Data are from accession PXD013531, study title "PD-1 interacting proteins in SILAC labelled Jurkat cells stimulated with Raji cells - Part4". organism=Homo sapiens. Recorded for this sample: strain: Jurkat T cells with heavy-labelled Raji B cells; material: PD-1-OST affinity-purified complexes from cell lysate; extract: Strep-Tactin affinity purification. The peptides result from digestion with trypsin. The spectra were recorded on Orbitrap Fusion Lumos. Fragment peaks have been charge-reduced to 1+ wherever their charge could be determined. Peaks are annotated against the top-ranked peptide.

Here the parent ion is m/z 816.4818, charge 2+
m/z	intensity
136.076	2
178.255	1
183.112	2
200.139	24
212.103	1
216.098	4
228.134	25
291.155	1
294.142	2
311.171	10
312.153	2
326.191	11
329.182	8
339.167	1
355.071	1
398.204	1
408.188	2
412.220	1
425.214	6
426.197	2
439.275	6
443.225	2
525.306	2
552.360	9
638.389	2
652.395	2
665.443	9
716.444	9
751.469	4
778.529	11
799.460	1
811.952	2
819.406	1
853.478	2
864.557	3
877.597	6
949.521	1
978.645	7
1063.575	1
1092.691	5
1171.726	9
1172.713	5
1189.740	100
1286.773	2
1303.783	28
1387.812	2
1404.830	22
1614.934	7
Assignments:
1189.740 → y_11
1303.783 → y_12
228.134 → b_2
200.139 → a_2
1404.830 → y_13
778.529 → y_7
326.191 → y_3
311.171 → b_3-H2O
665.443 → y_6
1171.726 → y_11-H2O
552.360 → y_5
329.182 → b_3
978.645 → y_9
425.214 → b_4-H2O
439.275 → y_4
877.597 → y_8
1172.713 → y_11-NH3
1092.691 → y_10
216.098 → int. TN
525.306 → int. PNTVI
312.153 → b_3-NH3
652.395 → y_12²⁺
638.389 → int. PNTVII
443.225 → b_4
1387.812 → y_13-NH3
426.197 → b_4-NH3
212.103 → int. NP
1063.575 → b_10-NH3
412.220 → int. PNTV
Putative peptide: NLTNPNTVIILIGNK[+8.0142]
Match confidence: 0.99
Calculated mass: 1630.9498 Da; Share of listed intensity explained: 88%; Backbone bonds with an ion: 11 of 14; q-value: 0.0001; Source protein: Ras-related protein Rab-14 (RAB14, P61106); Taxon: Homo sapiens